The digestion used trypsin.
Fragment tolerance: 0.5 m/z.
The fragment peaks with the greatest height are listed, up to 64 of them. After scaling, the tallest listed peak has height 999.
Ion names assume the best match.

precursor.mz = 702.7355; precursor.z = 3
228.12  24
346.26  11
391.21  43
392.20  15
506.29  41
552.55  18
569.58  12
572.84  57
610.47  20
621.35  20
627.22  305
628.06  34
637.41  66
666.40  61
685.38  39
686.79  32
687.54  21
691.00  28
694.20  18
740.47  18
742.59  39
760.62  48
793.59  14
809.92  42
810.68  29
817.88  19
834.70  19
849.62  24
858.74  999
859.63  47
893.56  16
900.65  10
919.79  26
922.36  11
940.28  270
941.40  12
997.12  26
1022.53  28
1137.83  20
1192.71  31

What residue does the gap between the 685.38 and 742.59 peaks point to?
The match is glycine (G): gap 57.21, residue mass 57.02.

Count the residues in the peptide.
The peptide has 20 residues.

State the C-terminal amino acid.
Lysine, written K.

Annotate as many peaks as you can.
685.38,y7
742.59,y8
637.41,y13 2+
686.79,y14 2+
760.62,y15 2+
809.92,y16 2+
858.74,y17 2+
572.84,y17 3+
940.28,y18 2+
627.22,y18 3+
997.12,y19 2+
228.12,b2
391.21,b3
1022.53,y11-H2O
849.62,y17-H2O 2+
392.20,b3 isotope

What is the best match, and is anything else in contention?
LNYPVFVK[Label:13C(6)15N(2)]PANLGSSVGISK[Label:13C(6)15N(2)]
Certainty: 0.99

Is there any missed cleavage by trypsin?
No.

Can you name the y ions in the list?
y7, y8, y13, y14, y15, y16, y17, y18 and y19.